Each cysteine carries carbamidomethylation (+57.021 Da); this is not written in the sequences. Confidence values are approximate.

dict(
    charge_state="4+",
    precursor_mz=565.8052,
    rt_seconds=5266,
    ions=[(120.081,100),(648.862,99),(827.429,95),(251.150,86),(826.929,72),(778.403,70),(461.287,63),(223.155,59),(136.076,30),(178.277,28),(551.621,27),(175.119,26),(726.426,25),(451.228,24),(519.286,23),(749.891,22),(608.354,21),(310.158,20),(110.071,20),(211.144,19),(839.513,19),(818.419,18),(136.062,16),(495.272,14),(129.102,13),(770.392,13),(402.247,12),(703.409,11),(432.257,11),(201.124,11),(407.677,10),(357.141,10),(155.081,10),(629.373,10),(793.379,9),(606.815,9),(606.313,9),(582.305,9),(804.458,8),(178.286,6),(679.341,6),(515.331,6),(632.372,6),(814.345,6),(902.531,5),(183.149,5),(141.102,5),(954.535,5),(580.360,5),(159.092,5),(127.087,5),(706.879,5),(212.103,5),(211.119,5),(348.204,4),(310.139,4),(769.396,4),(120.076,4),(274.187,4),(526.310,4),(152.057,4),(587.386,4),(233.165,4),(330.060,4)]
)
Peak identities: 175.119 [y1+ +R], 274.187 [y2+ +V], 402.247 [y3+ +Q], 515.331 [y4+ +I], 629.373 [y5+ +N], 726.426 [y6+ +P], 839.513 [y7+ +L], 954.535 [y8+ +D], 648.862 [y10++ +WR], 749.891 [y12++ +SD], 778.403 [y13++ +G], 826.929 [y14++ +P], 551.621 [y14+++], 251.150 [b2+ +HI], 348.204 [b3+ +P], 461.287 [b4+ +L], 608.354 [b5+ +F], 769.396 [y13-H2O++], 818.419 [y14-NH3++], 223.155 [a2+], 580.360 [a5+], 127.087 [PG-CO internal], 155.081 [PG internal], 183.149 [IP-CO internal], 211.144 [IP internal], 212.103 [PN internal], 357.141 [PGSD internal], 110.071 [imm. H], 120.081 [imm. F], 159.092 [imm. W], 827.429 [y14++ isotope]
Candidate: HIPLFPGSDWRDLPNIQVR [0.99]
Molecular formula: C104H158N30O27; Calculated mass: 2259.1913 Da; Cleavages seen: 15 of 18; Protein: DNA (cytosine-5)-methyltransferase 1 (Dnmt1, P13864); Protein's organism: Mus musculus; Neutral mass: 2259.192 Da

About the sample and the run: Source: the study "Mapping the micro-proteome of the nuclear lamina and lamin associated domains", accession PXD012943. The sample was obtained from Mus musculus. Proteins were digested with trypsin. Recorded with HCD fragmentation (instrument: LTQ Orbitrap).